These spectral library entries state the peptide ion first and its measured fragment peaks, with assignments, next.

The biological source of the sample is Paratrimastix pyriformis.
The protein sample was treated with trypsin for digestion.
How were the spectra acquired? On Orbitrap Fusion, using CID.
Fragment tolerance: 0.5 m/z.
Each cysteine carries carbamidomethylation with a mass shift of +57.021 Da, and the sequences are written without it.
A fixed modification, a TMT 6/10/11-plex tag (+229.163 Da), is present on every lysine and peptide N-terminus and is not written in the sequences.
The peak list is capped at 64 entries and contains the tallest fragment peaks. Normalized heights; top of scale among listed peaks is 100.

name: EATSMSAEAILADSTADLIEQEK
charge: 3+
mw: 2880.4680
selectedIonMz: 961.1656
| m/z | rel. int. | ion |
| :--- | :--- | :--- |
| 376.31 | 45 | y1 |
| 505.27 | 31 | y2 |
| 518.52 | 10 |  |
| 554.25 | 32 |  |
| 610.93 | 53 | b10²⁺ |
| 633.38 | 38 | y3 |
| 661.34 | 8 |  |
| 667.31 | 33 | b11²⁺ |
| 668.09 | 14 |  |
| 674.25 | 14 |  |
| 702.50 | 14 |  |
| 703.22 | 21 | b12²⁺ |
| 744.30 | 10 |  |
| 745.31 | 9 |  |
| 749.21 | 12 | b5 |
| 762.39 | 100 | y4 |
| 763.51 | 14 | y4 iso1 |
| 787.27 | 11 |  |
| 788.24 | 10 |  |
| 803.58 | 13 |  |
| 804.39 | 14 | b14²⁺ |
| 836.49 | 14 | b6 |
| 845.24 | 9 |  |
| 845.98 | 15 |  |
| 858.43 | 8 | y5-NH3 |
| 875.51 | 48 | y5 |
| 876.47 | 14 | y5 iso1 |
| 881.21 | 84 | b16-H2O²⁺ |
| 883.86 | 9 |  |
| 900.37 | 9 |  |
| 943.50 | 9 |  |
| 947.51 | 11 | b17²⁺ |
| 948.42 | 11 |  |
| 949.45 | 18 |  |
| 984.18 | 9 |  |
| 988.51 | 14 | y6 or y16²⁺ |
| 1003.87 | 19 |  |
| 1004.56 | 35 |  |
| 1005.59 | 8 |  |
| 1036.49 | 9 | b8 |
| 1040.51 | 9 |  |
| 1051.91 | 9 |  |
| 1061.05 | 68 |  |
| 1076.18 | 10 |  |
| 1102.53 | 8 |  |
| 1103.65 | 30 | y7 |
| 1104.55 | 15 | y7 iso1 |
| 1107.46 | 16 | b9 |
| 1108.50 | 11 | b9 iso1 |
| 1111.30 | 9 |  |
| 1157.51 | 9 |  |
| 1174.70 | 18 | y8 |
| 1175.72 | 16 | y8 iso1 |
| 1220.72 | 49 | b10 |
| 1221.67 | 42 | b10 iso1 |
| 1222.68 | 12 |  |
| 1253.57 | 16 |  |
| 1254.29 | 60 |  |
| 1333.79 | 25 | b11 |
| 1334.76 | 14 | b11 iso1 |
| 1404.82 | 22 | b12 |
| 1405.72 | 10 | b12 iso1 |
| 1477.95 | 11 | y11 |
| 1519.93 | 10 | b13 |
$$$$
Estimated confidence: 99%

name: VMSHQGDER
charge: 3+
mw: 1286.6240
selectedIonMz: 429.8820
| m/z | rel. int. | ion |
| :--- | :--- | :--- |
| 175.08 | 6 | y1 |
| 248.20 | 4 |  |
| 253.20 | 3 |  |
| 288.60 | 5 |  |
| 293.73 | 3 |  |
| 301.23 | 3 | a1 |
| 302.77 | 8 |  |
| 304.19 | 57 | y2 |
| 305.11 | 7 |  |
| 328.90 | 15 |  |
| 333.78 | 3 |  |
| 342.51 | 15 | b4²⁺ |
| 343.25 | 4 |  |
| 346.27 | 2 |  |
| 351.59 | 12 |  |
| 360.39 | 2 |  |
| 365.50 | 2 |  |
| 366.30 | 3 |  |
| 371.11 | 3 | y6²⁺ |
| 376.43 | 4 |  |
| 392.95 | 4 |  |
| 394.93 | 2 |  |
| 397.76 | 13 | b5-H2O²⁺ |
| 398.61 | 5 |  |
| 399.90 | 3 |  |
| 402.53 | 3 |  |
| 403.55 | 3 |  |
| 406.86 | 31 | b5²⁺ |
| 408.18 | 7 |  |
| 408.86 | 5 |  |
| 409.56 | 2 |  |
| 411.82 | 2 |  |
| 414.33 | 3 |  |
| 417.76 | 2 |  |
| 418.49 | 6 |  |
| 419.27 | 2 |  |
| 420.89 | 11 |  |
| 424.13 | 28 | prec-H2O³⁺ |
| 460.25 | 3 | b2 |
| 475.52 | 3 |  |
| 476.15 | 12 | y4 |
| 477.12 | 3 | y4 iso1 |
| 484.26 | 18 |  |
| 490.34 | 6 |  |
| 492.19 | 2 |  |
| 492.89 | 100 | b7²⁺ |
| 505.05 | 4 |  |
| 509.04 | 3 |  |
| 512.85 | 4 |  |
| 513.75 | 2 |  |
| 520.80 | 8 |  |
| 529.31 | 3 |  |
| 530.31 | 2 |  |
| 547.23 | 9 | b3 |
| 548.21 | 2 | b3 iso1 |
| 556.17 | 9 |  |
| 557.03 | 14 | b8²⁺ |
| 566.72 | 2 |  |
| 587.10 | 2 |  |
| 604.22 | 15 | y5 |
| 605.26 | 3 | y5 iso1 |
| 620.49 | 3 |  |
| 684.24 | 9 | b4 |
| 685.31 | 3 | b4 iso1 |
$$$$
Estimated confidence: 99%

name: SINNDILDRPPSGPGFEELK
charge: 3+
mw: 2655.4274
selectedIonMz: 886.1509
| m/z | rel. int. | ion |
| :--- | :--- | :--- |
| 376.32 | 9 | y1 |
| 430.36 | 4 | b2 |
| 447.30 | 3 |  |
| 489.38 | 9 | y2 |
| 544.21 | 4 |  |
| 574.23 | 6 |  |
| 618.26 | 6 |  |
| 621.90 | 4 |  |
| 636.00 | 15 | b9²⁺ |
| 658.34 | 3 | b4 |
| 693.68 | 11 | y11²⁺ |
| 694.51 | 10 |  |
| 763.39 | 9 | y12-NH3²⁺ or y12-H2O²⁺ |
| 772.20 | 100 | y12²⁺ |
| 773.39 | 52 |  |
| 774.41 | 12 |  |
| 775.47 | 4 |  |
| 776.30 | 3 |  |
| 804.96 | 4 | b13²⁺ |
| 829.49 | 6 | y13²⁺ |
| 834.56 | 3 |  |
| 849.98 | 3 |  |
| 865.45 | 8 |  |
| 866.20 | 3 |  |
| 868.47 | 4 | b6-H2O |
| 874.64 | 22 |  |
| 893.50 | 4 |  |
| 942.84 | 70 | y15²⁺ |
| 944.51 | 3 |  |
| 990.23 | 7 |  |
| 991.21 | 3 |  |
| 999.58 | 4 | b7 |
| 1000.53 | 8 |  |
| 1020.71 | 8 |  |
| 1033.33 | 4 |  |
| 1034.23 | 5 |  |
| 1048.54 | 6 |  |
| 1049.54 | 5 |  |
| 1057.37 | 5 |  |
| 1084.50 | 7 | b18²⁺ |
| 1085.22 | 12 |  |
| 1105.66 | 9 | y8 |
| 1106.73 | 3 | y8 iso1 |
| 1114.60 | 48 | b8 |
| 1115.89 | 25 |  |
| 1132.62 | 3 |  |
| 1141.39 | 10 | b19²⁺ |
| 1150.67 | 5 |  |
| 1170.91 | 10 | y19²⁺ |
| 1214.50 | 15 |  |
| 1215.37 | 3 |  |
| 1232.71 | 3 |  |
| 1241.73 | 11 |  |
| 1242.74 | 6 |  |
| 1243.40 | 7 |  |
| 1250.43 | 29 |  |
| 1251.52 | 46 |  |
| 1252.50 | 12 |  |
| 1253.72 | 6 |  |
| 1270.69 | 3 | b9 |
| 1289.82 | 4 | y10 |
| 1386.81 | 13 | y11 |
| 1387.75 | 11 | y11 iso1 |
| 1388.97 | 7 |  |
$$$$
Estimated confidence: 99%

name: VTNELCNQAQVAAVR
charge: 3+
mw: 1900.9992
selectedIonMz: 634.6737
| m/z | rel. int. | ion |
| :--- | :--- | :--- |
| 274.21 | 22 | y2 |
| 275.06 | 6 |  |
| 345.18 | 45 | y3 |
| 376.26 | 8 |  |
| 393.65 | 22 |  |
| 402.34 | 6 | a2 |
| 403.22 | 6 |  |
| 416.31 | 43 | y4 |
| 417.28 | 5 | y4 iso1 |
| 447.32 | 7 |  |
| 464.90 | 5 |  |
| 470.22 | 5 |  |
| 473.59 | 14 |  |
| 478.83 | 12 | y9²⁺ |
| 515.31 | 31 | y5 |
| 530.54 | 8 |  |
| 539.11 | 9 |  |
| 544.28 | 7 | b3 |
| 546.30 | 6 |  |
| 550.13 | 7 |  |
| 558.72 | 26 | y10²⁺ |
| 576.33 | 6 |  |
| 584.39 | 5 |  |
| 586.15 | 13 |  |
| 594.82 | 100 | b8²⁺ |
| 595.88 | 6 |  |
| 598.63 | 5 |  |
| 602.65 | 12 |  |
| 613.36 | 6 |  |
| 614.50 | 6 |  |
| 615.58 | 7 | y11²⁺ |
| 620.95 | 7 |  |
| 621.77 | 33 |  |
| 623.07 | 21 |  |
| 625.19 | 5 |  |
| 626.16 | 11 |  |
| 643.35 | 42 | y6 |
| 673.28 | 29 | b4 |
| 685.83 | 11 | b10-H2O²⁺ or b10-NH3²⁺ |
| 694.30 | 15 | b10²⁺ |
| 696.96 | 5 |  |
| 699.20 | 13 |  |
| 714.37 | 55 | y7 |
| 715.62 | 11 |  |
| 722.51 | 5 |  |
| 729.71 | 5 |  |
| 735.42 | 18 |  |
| 743.81 | 94 | b11²⁺ |
| 745.01 | 9 |  |
| 770.70 | 12 |  |
| 779.44 | 83 | b12²⁺ |
| 786.43 | 48 | b5 |
| 787.62 | 6 | b5 iso1 |
| 793.28 | 7 |  |
| 815.04 | 48 | b13²⁺ |
| 842.35 | 12 | y8 |
| 856.13 | 5 |  |
| 864.49 | 58 | b14²⁺ |
| 946.62 | 22 |  |
| 956.56 | 20 | y9 |
| 957.79 | 5 |  |
| 1060.63 | 6 | b7 |
| 1116.52 | 9 | y10 |
| 1259.70 | 5 | b9 |
$$$$
Estimated confidence: 99%